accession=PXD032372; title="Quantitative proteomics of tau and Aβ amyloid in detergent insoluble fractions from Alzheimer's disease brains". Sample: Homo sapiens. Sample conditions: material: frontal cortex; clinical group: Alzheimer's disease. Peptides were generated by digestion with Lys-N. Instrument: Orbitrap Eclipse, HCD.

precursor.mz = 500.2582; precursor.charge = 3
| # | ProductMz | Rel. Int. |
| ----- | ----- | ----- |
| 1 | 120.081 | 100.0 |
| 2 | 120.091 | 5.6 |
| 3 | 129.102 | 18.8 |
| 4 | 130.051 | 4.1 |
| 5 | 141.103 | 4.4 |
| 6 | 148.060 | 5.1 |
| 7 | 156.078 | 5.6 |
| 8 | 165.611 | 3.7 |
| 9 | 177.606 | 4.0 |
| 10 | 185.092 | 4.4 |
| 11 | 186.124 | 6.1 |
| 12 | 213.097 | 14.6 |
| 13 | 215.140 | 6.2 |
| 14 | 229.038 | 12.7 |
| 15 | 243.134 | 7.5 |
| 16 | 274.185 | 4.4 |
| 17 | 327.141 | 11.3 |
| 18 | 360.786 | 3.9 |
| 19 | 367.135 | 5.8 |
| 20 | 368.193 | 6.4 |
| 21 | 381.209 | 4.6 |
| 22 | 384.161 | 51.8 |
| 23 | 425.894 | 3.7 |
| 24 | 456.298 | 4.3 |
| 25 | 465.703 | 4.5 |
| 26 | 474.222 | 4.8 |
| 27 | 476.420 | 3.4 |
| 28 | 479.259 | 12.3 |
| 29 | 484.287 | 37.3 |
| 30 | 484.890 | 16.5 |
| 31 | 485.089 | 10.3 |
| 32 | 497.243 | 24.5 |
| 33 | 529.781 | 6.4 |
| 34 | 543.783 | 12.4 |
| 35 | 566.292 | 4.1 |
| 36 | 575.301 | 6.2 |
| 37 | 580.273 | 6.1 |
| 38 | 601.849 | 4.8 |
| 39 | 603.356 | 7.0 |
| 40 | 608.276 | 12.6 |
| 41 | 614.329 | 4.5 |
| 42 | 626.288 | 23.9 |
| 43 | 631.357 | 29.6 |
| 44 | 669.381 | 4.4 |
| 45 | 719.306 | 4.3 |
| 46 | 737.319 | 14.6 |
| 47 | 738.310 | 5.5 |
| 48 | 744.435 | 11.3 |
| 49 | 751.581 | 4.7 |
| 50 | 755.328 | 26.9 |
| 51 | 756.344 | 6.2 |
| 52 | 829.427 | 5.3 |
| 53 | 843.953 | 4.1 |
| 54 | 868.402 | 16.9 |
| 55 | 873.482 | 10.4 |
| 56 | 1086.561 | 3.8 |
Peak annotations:
- y(1) +H[Carbamidomethyl], 213.097
- y(2) +N, 327.141
- y(3) +G, 384.161
- y(4) +L, 497.243
- y(5) +E, 626.288
- y(6) +E, 755.328
- y(7) +L, 868.402
- b(5), 484.287
- b(6) +F, 631.357
- b(7) +L, 744.435
- b(8) +E, 873.482
- y(3)-NH3, 367.135
- y(5)-H2O, 608.276
- y(6)-H2O, 737.319
- y(6)-NH3, 738.310
- b(3)-H2O^2+, 120.081
- b(4)-NH3, 368.193
- b(6)-NH3, 614.329
- a(6), 603.356
- LE-CO internal, 215.140
- LE internal, 243.134
Suggested sequence: KAGQVFLEELGNH[Carbamidomethyl] (confidence 75%); or other (confidence 25%)